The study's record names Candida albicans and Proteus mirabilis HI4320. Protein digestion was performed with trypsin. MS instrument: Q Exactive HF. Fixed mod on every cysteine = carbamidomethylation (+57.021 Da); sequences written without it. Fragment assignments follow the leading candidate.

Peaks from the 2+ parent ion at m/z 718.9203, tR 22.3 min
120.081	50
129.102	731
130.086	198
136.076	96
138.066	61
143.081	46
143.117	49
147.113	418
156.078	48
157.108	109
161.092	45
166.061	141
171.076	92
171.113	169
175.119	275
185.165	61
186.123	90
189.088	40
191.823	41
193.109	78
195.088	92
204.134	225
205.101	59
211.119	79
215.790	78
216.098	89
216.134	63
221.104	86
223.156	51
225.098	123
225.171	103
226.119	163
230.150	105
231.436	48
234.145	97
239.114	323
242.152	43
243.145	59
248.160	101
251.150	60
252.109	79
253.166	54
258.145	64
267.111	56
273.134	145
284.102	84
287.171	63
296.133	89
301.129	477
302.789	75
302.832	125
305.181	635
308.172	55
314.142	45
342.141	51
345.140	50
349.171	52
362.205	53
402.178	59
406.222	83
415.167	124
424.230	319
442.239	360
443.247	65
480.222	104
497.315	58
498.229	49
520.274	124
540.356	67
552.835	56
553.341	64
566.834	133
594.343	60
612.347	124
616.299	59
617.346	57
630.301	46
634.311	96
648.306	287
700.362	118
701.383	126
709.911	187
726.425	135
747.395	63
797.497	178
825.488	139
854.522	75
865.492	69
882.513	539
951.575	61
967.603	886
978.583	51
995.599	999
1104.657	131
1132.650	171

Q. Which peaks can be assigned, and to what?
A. y1 +K (147.113), y2 +G (204.134), y3 +T (305.181), y4 +H (442.239), y6 +GL (612.347), b4 (497.315), b7 +ATG (726.425), b8 +V (825.488), b9 +G (882.513), b10 +L (995.599), b11 +H (1132.650), b11++ (566.834), b12++ +T (617.346), y1-H2O (129.102), y1-NH3 (130.086), y2-H2O (186.123), y3-H2O (287.171), y4-H2O (424.230), y6-H2O (594.343), b2-NH3 (253.166), b9-NH3 (865.492), b10-NH3 (978.583), a8 (797.497), a9 (854.522), a10 (967.603), a11 (1104.657), precursor-H2O++ (709.911), int HTG (296.133), int GLH (308.172)

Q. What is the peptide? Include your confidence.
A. RIVQATGVGLHTGK [very high, 99%]
Further peaks fit a co-eluting peptide: LGSTNDTLNTGNKT (2+), giving b2 (171.113), y2 (248.160), b3 (258.145), y3 (362.205), y5 (520.274), y6 (634.311), y7 (747.395)